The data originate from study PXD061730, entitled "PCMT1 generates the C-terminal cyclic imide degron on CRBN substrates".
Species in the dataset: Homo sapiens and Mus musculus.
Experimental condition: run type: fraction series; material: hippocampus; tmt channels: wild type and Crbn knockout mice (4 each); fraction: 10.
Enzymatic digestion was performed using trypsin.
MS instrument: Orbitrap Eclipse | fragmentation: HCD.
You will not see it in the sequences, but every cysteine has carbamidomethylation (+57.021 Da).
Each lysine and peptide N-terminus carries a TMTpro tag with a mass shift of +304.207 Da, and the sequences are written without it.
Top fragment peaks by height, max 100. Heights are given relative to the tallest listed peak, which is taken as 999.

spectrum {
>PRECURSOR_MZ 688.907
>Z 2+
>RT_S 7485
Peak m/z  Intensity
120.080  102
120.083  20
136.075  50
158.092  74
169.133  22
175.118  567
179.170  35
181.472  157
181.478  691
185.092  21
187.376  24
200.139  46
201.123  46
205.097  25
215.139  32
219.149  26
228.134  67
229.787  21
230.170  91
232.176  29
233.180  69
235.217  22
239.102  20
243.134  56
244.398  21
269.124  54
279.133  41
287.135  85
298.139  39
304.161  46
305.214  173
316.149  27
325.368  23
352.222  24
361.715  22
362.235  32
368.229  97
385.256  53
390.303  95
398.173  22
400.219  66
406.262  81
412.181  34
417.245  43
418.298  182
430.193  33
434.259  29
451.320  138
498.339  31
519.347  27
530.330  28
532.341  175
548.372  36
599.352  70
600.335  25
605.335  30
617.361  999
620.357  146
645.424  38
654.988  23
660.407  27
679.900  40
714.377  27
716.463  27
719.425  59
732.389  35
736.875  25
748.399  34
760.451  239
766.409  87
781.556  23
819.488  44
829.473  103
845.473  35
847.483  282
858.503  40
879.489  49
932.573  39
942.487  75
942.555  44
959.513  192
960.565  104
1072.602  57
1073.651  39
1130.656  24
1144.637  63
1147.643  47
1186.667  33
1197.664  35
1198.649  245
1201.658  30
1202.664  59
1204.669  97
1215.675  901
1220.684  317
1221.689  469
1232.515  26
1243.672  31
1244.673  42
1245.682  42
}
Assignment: LNIDSIIQ[+0.9840]R (99%)
Modified residues: deamidation on Q8; Elemental formula: C54[13C]7H106N14[15N]2O19; Intensity explained: 42%; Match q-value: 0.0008; Precursor neutral mass: 1375.799 Da; Stretches of unproven order: none
Explained peaks:
  175.118 y(1) +R
  304.161 y(2) +Q[+0.9840]
  417.245 y(3) +I
  530.330 y(4) +I
  617.361 y(5) +S
  732.389 y(6) +D
  845.473 y(7) +I
  959.513 y(8) +N
  418.298 b(1) +L
  532.341 b(2) +N
  645.424 b(3) +I
  760.451 b(4) +D
  847.483 b(5) +S
  960.565 b(6) +I
  1073.651 b(7) +I
  158.092 y(1)-NH3
  287.135 y(2)-NH3
  400.219 y(3)-NH3
  599.352 y(5)-H2O
  600.335 y(5)-NH3
  714.377 y(6)-H2O
  942.487 y(8)-NH3
  829.473 b(5)-H2O
  942.555 b(6)-H2O
  390.303 a(1)
  819.488 a(5)
  932.573 a(6)
  679.900 precursor-H2O++
  298.139 internal IDS-H2O
  316.149 internal IDS
  430.193 internal NIDS
  305.214 tag ion